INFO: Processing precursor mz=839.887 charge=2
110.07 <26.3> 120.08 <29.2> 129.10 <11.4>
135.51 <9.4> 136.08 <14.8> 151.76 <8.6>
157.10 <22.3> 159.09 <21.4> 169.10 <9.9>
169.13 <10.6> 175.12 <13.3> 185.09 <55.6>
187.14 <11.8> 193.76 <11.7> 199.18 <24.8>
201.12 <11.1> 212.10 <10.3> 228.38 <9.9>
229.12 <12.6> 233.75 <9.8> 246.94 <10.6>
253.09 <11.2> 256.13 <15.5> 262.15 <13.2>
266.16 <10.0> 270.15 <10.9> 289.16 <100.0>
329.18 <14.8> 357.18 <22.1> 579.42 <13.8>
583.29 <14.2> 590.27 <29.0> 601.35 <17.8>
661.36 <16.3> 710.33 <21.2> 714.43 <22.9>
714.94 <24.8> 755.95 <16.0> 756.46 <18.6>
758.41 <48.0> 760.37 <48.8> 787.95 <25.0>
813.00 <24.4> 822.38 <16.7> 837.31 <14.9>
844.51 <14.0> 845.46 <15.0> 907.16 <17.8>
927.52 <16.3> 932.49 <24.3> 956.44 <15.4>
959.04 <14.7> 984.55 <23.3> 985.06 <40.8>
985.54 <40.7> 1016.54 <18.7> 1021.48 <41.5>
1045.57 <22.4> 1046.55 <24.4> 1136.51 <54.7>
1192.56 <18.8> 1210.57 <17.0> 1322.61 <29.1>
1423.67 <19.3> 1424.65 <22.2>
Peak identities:
175.12  y1
289.16  y2
590.27  y4
760.37  y6
1021.48  y8
1136.51  y9
1322.61  y10
1423.67  y11
185.09  b2
256.13  b3
357.18  b4
157.10  a2
329.18  a4
120.08  imm(F)
159.09  imm(W)
Assignment: SPATWDNFGIWDNR
How sure: 99%
Elemental formula: C76H103N21O23 | Monoisotopic mass: 1677.7536 Da | Explained intensity: 37% | Bond coverage: 9 of 13 | Source protein: Protein phosphatase Mn(2+)-dependent 1K (PPM1K, Q8N3J5) | Protein positions: 57-70 | Precursor neutral mass: 1677.759 Da

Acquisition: The sample under study is from Homo sapiens. Spectra were acquired by HCD fragmentation.